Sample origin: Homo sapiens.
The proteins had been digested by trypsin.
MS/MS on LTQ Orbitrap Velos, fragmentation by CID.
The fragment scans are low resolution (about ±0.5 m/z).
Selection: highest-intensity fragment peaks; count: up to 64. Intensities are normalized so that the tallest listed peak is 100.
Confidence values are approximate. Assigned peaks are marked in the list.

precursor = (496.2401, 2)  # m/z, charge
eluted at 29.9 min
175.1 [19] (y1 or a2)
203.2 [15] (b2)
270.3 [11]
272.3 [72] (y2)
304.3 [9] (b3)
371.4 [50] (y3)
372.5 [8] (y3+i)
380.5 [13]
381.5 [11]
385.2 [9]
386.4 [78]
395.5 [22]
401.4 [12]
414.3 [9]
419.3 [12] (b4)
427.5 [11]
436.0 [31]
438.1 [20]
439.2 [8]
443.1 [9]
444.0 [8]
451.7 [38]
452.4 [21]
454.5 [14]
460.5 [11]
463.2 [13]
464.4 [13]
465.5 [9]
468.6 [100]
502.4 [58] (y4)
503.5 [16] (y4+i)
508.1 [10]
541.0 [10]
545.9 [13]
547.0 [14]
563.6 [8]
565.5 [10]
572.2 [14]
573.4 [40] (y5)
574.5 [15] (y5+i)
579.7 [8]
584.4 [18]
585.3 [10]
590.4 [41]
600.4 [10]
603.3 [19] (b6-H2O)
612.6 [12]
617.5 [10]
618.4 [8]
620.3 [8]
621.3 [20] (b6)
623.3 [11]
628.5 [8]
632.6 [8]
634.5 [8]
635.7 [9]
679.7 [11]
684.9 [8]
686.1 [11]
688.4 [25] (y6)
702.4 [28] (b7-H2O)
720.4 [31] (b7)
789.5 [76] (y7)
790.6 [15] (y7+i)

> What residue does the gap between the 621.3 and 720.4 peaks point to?
It works out to 99.1, which fits valine (V) (residue mass 99.1).

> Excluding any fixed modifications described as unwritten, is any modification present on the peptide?
No, none to report.

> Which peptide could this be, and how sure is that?
AMTDAMVPR
ID confidence: 99%

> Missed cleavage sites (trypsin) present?
No site was missed.

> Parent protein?
Ankycorbin (RAI14, Q9P0K7), residues 778 to 786.

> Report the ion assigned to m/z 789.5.
It is y7 at m/z 789.5: the last 7 residues (TDAMVPR), charge 1+.